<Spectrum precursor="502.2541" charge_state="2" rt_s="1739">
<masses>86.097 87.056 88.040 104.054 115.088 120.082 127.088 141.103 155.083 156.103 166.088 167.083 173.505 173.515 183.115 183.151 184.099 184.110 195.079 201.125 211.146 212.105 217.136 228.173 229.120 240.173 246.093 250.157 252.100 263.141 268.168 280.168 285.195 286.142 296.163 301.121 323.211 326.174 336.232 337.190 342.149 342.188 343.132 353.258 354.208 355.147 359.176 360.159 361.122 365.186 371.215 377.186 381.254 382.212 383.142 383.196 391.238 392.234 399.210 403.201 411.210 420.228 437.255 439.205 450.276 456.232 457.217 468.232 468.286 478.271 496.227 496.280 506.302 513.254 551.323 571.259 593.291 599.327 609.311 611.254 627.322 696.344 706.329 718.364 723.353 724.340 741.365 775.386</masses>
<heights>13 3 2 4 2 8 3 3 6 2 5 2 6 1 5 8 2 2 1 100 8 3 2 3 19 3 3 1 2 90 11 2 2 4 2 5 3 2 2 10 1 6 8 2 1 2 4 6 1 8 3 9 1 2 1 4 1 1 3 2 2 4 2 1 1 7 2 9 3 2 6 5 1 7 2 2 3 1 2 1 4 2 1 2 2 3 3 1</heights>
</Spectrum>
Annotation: 166.088 is y1 +F, 263.141 is y2 +P, 377.186 is y3 +N, 718.364 is y6 +PLM, 775.386 is y7 +G, 229.120 is b2 +DL, 286.142 is b3 +G, 383.196 is b4 +P, 496.280 is b5 +L, 627.322 is b6 +M, 741.365 is b7 +N, 359.176 is y3-H2O, 360.159 is y3-NH3, 365.186 is b4-H2O, 478.271 is b5-H2O, 609.311 is b6-H2O, 723.353 is b7-H2O, 724.340 is b7-NH3, 88.040 is a1, 201.125 is a2, 468.286 is a5, 599.327 is a6, 127.088 is internal GP-CO, 155.083 is internal GP, 183.151 is internal PL-CO, 184.110 is internal NP-CO, 211.146 is internal PL, 212.105 is internal NP, 246.093 is internal MN, 268.168 is internal LGP, 342.188 is internal PLM, 381.254 is internal LGPL, 399.210 is internal GPLM, 456.232 is internal PLMN, 86.097 is imm L/I, 87.056 is imm N, 104.054 is imm M, 120.082 is imm F
Best hit: DLGPLMNPF, 0.99
Elemental formula: C46H70N10O13S
Monoisotopic mass: 1002.4845 Da
Matched intensity: 73%
Protein's organism: Saccharomyces cerevisiae
Order not shown by the fragments: D1-L2

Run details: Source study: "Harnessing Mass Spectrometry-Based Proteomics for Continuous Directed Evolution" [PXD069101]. Species of origin: Saccharomyces cerevisiae. Experimental condition: method: nano C18 LC, Orbitrap Fusion DDA, label-free. Protease for the digest: trypsin. Ion dissociation was performed by HCD.